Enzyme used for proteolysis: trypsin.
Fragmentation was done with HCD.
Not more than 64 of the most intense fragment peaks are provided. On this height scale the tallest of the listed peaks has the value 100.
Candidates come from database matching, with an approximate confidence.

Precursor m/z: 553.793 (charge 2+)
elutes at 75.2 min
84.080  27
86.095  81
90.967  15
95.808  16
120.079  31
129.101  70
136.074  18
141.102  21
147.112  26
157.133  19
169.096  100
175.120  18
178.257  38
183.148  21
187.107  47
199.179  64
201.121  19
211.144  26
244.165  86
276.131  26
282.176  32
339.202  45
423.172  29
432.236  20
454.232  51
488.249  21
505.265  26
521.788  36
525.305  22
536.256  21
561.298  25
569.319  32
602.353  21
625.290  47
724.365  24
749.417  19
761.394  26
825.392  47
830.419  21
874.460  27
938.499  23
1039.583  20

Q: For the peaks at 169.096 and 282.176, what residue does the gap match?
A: For a gap of 113.080, the match is leucine or isoleucine (L/I), with residue mass 113.084.

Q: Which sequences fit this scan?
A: PAITVHGHM(ox)K
Estimated probability: 99%
Next best: none

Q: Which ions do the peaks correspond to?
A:
84.080: K-NH3 immonium
86.095: L/I immonium
129.101: y1-H2O
141.102: a2
147.112: y1
169.096: b2
282.176: b3
505.265: y9^2+
521.788: p-CH4SO^2+
625.290: y5
724.365: y6
825.392: y7
938.499: y8

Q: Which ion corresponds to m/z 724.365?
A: The signal at m/z 724.365 is annotated y6: the last 6 residues (VHGHMK), charge 1+.

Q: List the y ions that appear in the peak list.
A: y1, y5, y6, y7, y8 and y9.

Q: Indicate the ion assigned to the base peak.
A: Ion b2 is the peak at m/z 169.096: the first 2 residues (PA), charge 1+.